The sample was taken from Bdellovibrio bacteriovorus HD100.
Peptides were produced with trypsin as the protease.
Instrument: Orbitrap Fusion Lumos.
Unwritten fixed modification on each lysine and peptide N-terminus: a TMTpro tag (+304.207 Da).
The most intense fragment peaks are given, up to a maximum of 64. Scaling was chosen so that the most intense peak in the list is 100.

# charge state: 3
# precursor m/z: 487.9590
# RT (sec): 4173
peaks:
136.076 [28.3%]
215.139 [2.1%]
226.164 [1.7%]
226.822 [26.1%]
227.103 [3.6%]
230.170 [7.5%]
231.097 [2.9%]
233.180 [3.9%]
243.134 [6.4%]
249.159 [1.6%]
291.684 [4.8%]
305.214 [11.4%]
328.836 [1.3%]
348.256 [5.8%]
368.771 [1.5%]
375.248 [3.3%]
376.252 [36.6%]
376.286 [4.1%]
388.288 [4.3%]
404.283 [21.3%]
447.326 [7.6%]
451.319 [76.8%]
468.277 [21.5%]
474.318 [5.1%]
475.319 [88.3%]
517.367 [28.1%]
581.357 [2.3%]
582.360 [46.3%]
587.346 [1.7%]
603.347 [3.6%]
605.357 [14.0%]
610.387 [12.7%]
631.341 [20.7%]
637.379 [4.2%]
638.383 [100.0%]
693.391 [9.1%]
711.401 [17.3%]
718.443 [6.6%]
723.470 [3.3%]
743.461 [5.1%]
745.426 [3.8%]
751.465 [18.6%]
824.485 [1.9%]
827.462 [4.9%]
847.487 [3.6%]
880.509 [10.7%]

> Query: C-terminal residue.
Lysine [K].

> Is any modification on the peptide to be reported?
No, there is none to report.

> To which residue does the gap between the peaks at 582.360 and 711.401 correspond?
The residue mass of glutamate (E) is 129.043, which matches the gap of 129.041.

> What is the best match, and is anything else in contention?
* AVYLEMK | 0.99

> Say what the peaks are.
- Y immonium, 136.076
- int LE-CO, 215.139
- y1^2, 226.164
- int LE, 243.134
- y2^2, 291.684
- intact tag, 305.214
- a1, 348.256
- b1, 376.252
- a2, 447.326
- y1, 451.319
- b2, 475.319
- y2, 582.360
- a3, 610.387
- b3, 638.383
- y3-H2O, 693.391
- y3, 711.401
- a4, 723.470
- b4, 751.465
- y4, 824.485
- b5, 880.509

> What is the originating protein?
Adventurous gliding motility protein X (aglX, Q6MRA9), residues 98 to 104.

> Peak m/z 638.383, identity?
Peak at m/z 638.383, assigned b3: the first 3 residues (AVY), charge 1+.

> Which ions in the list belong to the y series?
y1, y2, y3 and y4.